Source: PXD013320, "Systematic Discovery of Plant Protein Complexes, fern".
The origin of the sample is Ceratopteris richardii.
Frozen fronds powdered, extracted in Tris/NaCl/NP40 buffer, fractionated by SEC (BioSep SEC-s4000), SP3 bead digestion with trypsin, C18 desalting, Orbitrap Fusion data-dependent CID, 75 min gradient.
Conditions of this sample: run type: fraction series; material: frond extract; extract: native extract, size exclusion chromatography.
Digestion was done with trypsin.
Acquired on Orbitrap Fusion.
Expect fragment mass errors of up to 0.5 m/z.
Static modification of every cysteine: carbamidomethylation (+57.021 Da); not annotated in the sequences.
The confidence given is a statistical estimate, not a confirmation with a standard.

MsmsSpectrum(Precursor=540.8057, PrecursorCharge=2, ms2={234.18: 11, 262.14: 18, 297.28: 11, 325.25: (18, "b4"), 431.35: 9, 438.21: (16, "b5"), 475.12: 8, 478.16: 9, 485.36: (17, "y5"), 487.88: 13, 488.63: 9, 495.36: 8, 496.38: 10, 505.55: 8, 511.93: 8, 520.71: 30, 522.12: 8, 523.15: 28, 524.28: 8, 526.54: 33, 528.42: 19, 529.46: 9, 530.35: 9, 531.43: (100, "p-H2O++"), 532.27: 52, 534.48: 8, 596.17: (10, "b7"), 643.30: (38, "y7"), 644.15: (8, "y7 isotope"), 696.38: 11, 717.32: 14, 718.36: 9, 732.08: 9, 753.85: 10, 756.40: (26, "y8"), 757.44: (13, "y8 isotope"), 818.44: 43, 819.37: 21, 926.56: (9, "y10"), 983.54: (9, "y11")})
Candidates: {"PGGLLTGPPSGK": "85%"}
Molecular formula: C48H81N13O15; Calculated monoisotopic mass: 1079.5975 Da; Protein match: NAD(P)-binding domain-containing protein (KP509_10G087800, A0A8T2U710); Observed mass: 1079.597 Da; Residues whose order the peaks leave open: G3-L4, T6-G7, P8-K12